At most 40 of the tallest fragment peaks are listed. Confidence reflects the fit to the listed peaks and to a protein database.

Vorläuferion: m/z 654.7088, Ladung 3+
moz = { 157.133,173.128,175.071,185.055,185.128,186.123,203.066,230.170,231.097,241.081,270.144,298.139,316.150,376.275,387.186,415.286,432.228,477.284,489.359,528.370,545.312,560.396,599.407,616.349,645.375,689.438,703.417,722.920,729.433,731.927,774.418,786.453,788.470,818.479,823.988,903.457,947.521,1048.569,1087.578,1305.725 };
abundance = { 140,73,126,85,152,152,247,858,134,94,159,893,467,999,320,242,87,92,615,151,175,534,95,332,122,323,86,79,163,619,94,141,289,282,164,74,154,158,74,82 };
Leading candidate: DSLALGK(+229.16)TEEEALK(+229.16) (99%)
Chemical formula: C80[13C]8H150N18[15N]2O29
Monoisotopic mass: 1961.1087 Da
Mass error: -2.1 ppm
Backbone bonds with an ion: 12 of 13
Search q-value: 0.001
Measured neutral mass: 1961.105 Da
Residues the ladder does not order: D1-S2
Fragment annotation: 157.133: internal LA-CO; 175.071: a2; 185.055: b2-H2O; 185.128: internal LA; 203.066: b2; 230.170: tag ion; 231.097: internal TE; 298.139: b3-H2O; 316.150: b3; 376.275: y1; 387.186: b4; 415.286: internal GK(+229.16); 489.359: y2; 528.370: internal LGK(+229.16); 560.396: y3; 599.407: internal ALGK(+229.16); 645.375: internal GK(+229.16)TE; 689.438: y4; 703.417: y8++; 722.920: y9-H2O++; 731.927: y9++; 788.470: y10++; 818.479: y5; 823.988: y11++; 947.521: y6; 1048.569: y7

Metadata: The material is from Mus musculus. Sample conditions: material: CD4+ T cell blasts; extract: streptavidin affinity purification; mixed: p110δ-AviTag vs control pull-down, unstimulated vs TCR-stimulated. Digestion enzyme: trypsin. Data were collected with HCD fragmentation on Q Exactive Plus.